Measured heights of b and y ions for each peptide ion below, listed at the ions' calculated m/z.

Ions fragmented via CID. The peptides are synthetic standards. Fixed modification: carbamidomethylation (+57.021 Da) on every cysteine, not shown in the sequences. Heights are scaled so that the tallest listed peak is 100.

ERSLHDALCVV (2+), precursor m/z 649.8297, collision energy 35
217.155/1 y2
369.680/2 b6^2
373.183/3 b3
377.185/7 y3
405.199/9 b7^2
461.741/20 b8^2
486.267/3 b4
490.269/2 y4
541.756/89 b9^2
561.307/2 y5
585.308/5 y10^2
591.290/100 b10^2
623.326/10 b5
738.353/10 b6
809.390/9 b7
813.392/4 y7
922.474/24 b8
1013.508/1 y9
1082.505/4 b9

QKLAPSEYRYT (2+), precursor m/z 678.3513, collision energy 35
370.245/11 b3
441.282/11 b4
602.293/17 y4
618.822/6 b10^2
915.421/100 y7
986.458/33 y8
1099.542/28 y9

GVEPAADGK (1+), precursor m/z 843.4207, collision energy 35
319.161/6 y3
390.198/7 y4
454.230/2 b5
461.235/3 y5
525.267/8 b6
558.288/100 y6
640.294/17 b7
687.331/10 y7
697.315/5 b8

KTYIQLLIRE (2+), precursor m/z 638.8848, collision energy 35
230.150/12 b2
304.162/25 y2
317.682/6 b5^2
386.240/6 y6^2
393.213/12 b3
417.246/31 y3
506.297/19 b4
530.330/31 y4
565.358/100 b9^2
574.837/31 y9^2
643.414/19 y5
747.440/25 b6
771.472/62 y6
860.524/19 b7
884.556/25 y7
973.608/19 b8
1047.620/81 y8
1129.709/6 b9
1148.667/81 y9

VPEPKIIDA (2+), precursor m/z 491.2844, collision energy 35
197.128/3 b2
205.082/4 y2
326.171/6 b3
389.247/1 b7^2
441.750/100 y8^2
446.761/15 b8^2
656.398/21 y6
664.403/2 b6
777.487/9 b7
785.440/9 y7
882.493/4 y8
892.514/2 b8

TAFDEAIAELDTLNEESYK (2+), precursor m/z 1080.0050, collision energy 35
397.208/13 y3
435.187/4 b4
526.251/12 y4
564.230/3 b5
635.267/13 b6
655.293/13 y5
706.333/3 y12^2
748.351/28 b7
769.336/77 y6
819.388/20 b8
882.420/23 y7
920.428/3 y16^2
948.431/36 b9
983.468/40 y8
993.963/4 y17^2
1061.515/39 b10
1098.495/91 y9
1176.542/16 b11
1211.579/73 y10
1277.590/12 b12
1340.622/67 y11
1390.674/13 b13
1411.659/100 y12
1504.717/4 b14
1524.743/21 y13
1595.780/9 y14
1633.759/7 b15
1724.823/2 y15
1762.802/8 b16
1839.849/1 y16
1849.834/2 b17

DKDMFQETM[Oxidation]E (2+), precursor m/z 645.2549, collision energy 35
244.129/3 b2
295.096/18 y2
359.156/5 b3
383.165/4 b6^2
396.144/37 y3
490.197/28 b4
498.211/18 b8^2
525.186/32 y4
571.728/100 b9^2
587.741/4 y9^2
637.265/30 b5
653.245/16 y5
765.324/59 b6
800.313/39 y6
894.366/44 b7
931.354/5 y7
995.414/23 b8
1046.380/15 y8
1142.449/14 b9

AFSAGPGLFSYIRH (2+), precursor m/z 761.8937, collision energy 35
219.113/1 b2
306.145/3 b3
312.178/17 y2
425.262/15 y3
434.203/5 b5
468.259/5 y7^2
496.769/3 y8^2
531.256/3 b6
545.296/50 y9^2
573.806/54 y10^2
588.278/23 b7
609.325/41 y11^2
652.841/100 y12^2
675.357/54 y5
684.359/24 b13^2
701.362/21 b8
726.375/17 y13^2
822.426/83 y6
848.430/9 b9
935.462/19 b10
992.531/13 y8
1089.584/79 y9
1098.526/11 b11
1146.605/49 y10
1211.609/9 b12
1217.643/9 y11
1304.675/9 y12
1367.711/39 b13

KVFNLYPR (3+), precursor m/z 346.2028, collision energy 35
136.589/28 y2^2
175.119/9 y1
218.121/6 y3^2
228.171/7 b2
245.145/2 b4^2
272.172/100 y2
274.663/5 y4^2
301.687/12 b5^2
331.685/11 y5^2
375.239/22 b3
383.218/76 b6^2
405.219/3 y6^2
435.235/50 y3
454.753/17 y7^2
489.282/23 b4
548.319/1 y4
602.366/42 b5